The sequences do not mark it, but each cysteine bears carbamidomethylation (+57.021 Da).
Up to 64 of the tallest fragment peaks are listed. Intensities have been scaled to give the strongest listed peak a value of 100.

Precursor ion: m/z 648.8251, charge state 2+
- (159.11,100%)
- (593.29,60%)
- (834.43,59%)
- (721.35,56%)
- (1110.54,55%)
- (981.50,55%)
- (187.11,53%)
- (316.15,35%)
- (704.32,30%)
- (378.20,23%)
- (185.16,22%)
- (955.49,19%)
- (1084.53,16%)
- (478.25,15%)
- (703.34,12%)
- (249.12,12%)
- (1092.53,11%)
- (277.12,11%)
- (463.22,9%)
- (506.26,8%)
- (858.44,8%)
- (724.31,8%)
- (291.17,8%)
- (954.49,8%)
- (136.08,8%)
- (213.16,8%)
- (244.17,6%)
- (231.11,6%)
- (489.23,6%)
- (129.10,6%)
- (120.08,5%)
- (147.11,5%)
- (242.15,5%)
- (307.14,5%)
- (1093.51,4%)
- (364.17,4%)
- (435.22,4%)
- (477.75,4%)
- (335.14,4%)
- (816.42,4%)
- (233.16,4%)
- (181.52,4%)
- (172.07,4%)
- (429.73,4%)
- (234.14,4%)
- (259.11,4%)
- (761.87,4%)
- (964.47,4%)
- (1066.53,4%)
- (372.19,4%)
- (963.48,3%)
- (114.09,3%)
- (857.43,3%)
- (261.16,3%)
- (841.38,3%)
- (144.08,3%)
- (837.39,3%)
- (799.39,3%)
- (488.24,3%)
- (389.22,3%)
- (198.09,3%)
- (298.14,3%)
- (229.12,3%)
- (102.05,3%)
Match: SVEFLQSQSGSK
Confidence: very high
Mods: none; Elemental formula: C55H89N15O21; Explained intensity: 78%; Bonds covered: 10 of 11; Protein: Uncharacterized protein (TGME49_252630, A0A125YXK6); Location: 83-94; Taxon: Toxoplasma gondii; Measured neutral mass: 1295.636 Da; Order taken from the database: S1-V2
Labelled peaks:
102.05,immonium E
120.08,immonium F
129.10,y1-H2O
147.11,y1
159.11,a2
187.11,b2
229.12,int. VE
233.16,int. FL-CO
234.14,y2
242.15,int. LQ
249.12,int. EF-CO
259.11,int. EF-H2O
261.16,int. FL
277.12,int. EF
291.17,y3
298.14,b3-H2O
316.15,b3
378.20,y4
389.22,int. FLQ
435.22,a4
463.22,b4
488.24,y5-H2O
489.23,y5-NH3
506.26,y5
593.29,y6
703.34,y7-H2O
704.32,y7-NH3
721.35,y7
816.42,y8-H2O
834.43,y8
963.48,y9-H2O
964.47,y9-NH3
981.50,y9
1092.53,y10-H2O
1093.51,y10-NH3
1110.54,y10

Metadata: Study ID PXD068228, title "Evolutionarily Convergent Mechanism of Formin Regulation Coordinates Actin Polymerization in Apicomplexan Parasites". The sample comes from Toxoplasma gondii ME49. Sample details: strain: ME49; extract: in-gel tryptic digest. Digestion: trypsin. Instrument used: Orbitrap Eclipse.